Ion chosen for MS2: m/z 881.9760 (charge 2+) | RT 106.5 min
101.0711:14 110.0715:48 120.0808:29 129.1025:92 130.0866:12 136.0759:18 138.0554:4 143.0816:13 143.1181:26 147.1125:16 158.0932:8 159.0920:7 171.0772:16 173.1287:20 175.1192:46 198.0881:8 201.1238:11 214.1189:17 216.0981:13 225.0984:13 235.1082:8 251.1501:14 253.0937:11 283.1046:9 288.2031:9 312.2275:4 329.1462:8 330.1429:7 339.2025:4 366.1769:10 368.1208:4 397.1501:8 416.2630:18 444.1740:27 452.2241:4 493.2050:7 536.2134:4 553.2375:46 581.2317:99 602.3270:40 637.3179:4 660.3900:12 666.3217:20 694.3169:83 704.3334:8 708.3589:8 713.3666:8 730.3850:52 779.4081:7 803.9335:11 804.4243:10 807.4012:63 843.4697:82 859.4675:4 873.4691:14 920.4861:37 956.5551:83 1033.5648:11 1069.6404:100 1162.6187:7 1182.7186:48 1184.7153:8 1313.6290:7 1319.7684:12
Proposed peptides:
1. [Carbamidomethyl]-VGDDHLLLLQGEQLR [0.90]
Mods: carbamidomethylation on the N-terminus
Chemical formula: C76H127N23O25
Calculated monoisotopic mass: 1761.9373 Da
Error: +0.1 ppm
Bonds covered: 13 of 14
Protein: Kallikrein-10 (KLK10, O43240)
Position in protein: 96-110
Observed mass: 1761.937 Da
Annotated peaks: {"101.07": "immonium Q", "110.07": "immonium H", "129.10": "a1", "158.09": "y1-NH3", "175.12": "y1", "214.12": "b2", "225.10": "int(DH-CO)", "251.15": "int(HL)", "253.09": "int(DH)", "288.20": "y2", "329.15": "b3", "366.18": "int(DHL)", "368.12": "int(DDH)", "416.26": "y3", "444.17": "b4", "553.24": "a5", "581.23": "b5", "602.33": "y5", "660.39": "y11++", "666.32": "a6", "694.32": "b6", "730.39": "y6", "779.41": "a7", "803.93": "y14++", "807.40": "b7", "843.47": "y7", "873.47": "p-NH3++", "920.49": "b8", "956.56": "y8", "1033.56": "b9", "1069.64": "y9", "1182.72": "y10"}

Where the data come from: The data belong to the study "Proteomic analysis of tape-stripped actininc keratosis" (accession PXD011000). The analysed material came from Homo sapiens. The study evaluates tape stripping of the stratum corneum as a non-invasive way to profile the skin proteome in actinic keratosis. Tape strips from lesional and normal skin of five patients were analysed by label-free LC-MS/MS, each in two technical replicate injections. Experimental condition: material: skin stratum corneum (tape strip); clinical group: actinic keratosis lesion. Proteins were proteolysed with trypsin. Mass spectrometer Q Exactive, fragmentation HCD.